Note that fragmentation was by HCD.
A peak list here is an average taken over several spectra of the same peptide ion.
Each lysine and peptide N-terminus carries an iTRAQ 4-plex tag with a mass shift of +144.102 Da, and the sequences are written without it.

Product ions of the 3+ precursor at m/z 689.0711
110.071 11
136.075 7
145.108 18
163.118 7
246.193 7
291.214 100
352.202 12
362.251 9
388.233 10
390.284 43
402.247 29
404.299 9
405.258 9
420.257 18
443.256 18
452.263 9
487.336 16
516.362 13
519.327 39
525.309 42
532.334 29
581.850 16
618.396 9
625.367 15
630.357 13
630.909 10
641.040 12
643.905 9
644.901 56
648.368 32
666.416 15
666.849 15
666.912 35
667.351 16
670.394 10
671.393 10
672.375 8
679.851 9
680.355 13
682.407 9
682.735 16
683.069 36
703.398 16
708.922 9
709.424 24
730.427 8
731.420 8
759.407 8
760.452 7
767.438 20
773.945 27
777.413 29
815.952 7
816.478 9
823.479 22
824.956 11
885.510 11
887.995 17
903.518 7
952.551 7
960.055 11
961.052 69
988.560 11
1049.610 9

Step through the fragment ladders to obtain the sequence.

The precursor sits at m/z 689.0711 with charge 3+, so the neutral mass is 2064.191 Da.

Stepping through the y ions from the C-terminus, beginning from water plus a proton (19.018):
y1 291.214: +272.196 = K(+144.10)
y2 420.257: +129.043 = E
y3 519.327: +99.070 = V
y4 648.368: +129.041 = E
y5 777.413: +129.045 = E
y6 1049.610: +272.197 = K(+144.10)
From the final y ion to the whole peptide (MH+): 1015.59 = an unassigned stretch

b ladder, starting at 1.007 for a proton, read from the N-terminus:
b2 532.334: +531.327 = a gap, perhaps D + K(+144.10), after taking off the terminal +144.10
b4 703.398: +171.064 = a gap, perhaps G + N
b5 816.478: +113.080 = L/I
b6 903.518: +87.040 = S

Across the two ladders, b 903.518 to the complement of y 1049.610: 113.08 = L/I

From these steps alone: [gap 531.327][gap 171.064]LSLKEEVEK. L stands for leucine or isoleucine, which have the same mass.

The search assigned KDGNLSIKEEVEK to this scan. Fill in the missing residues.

531.327 = [iTRAQ4plex]-K[iTRAQ4plex]D (calculated 531.326)
171.064 = GN (calculated 171.064)
The whole peptide comes to 2064.191 Da, against 2064.191 measured.

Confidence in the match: 99%
Assignments: {"291.214": "y1", "644.901": "b8++", "525.309": "y6++", "519.327": "y3", "683.069": "precursor-H2O+++", "648.368": "y4", "777.413": "y5", "532.334": "b2", "402.247": "y2-H2O", "773.945": "b10++", "709.424": "b9++", "823.479": "b11++", "767.438": "y11++", "420.257": "y2", "443.256": "b6-H2O++", "145.108": "cleaved tag", "887.995": "b12++", "581.850": "y7++", "703.398": "b4", "625.367": "y8++", "630.357": "y4-H2O", "352.202": "b4++", "885.510": "b6-H2O", "824.956": "y12++", "452.263": "b6++", "1049.610": "y6", "816.478": "b5", "759.407": "y5-H2O", "815.952": "y12-H2O++", "903.518": "b6"}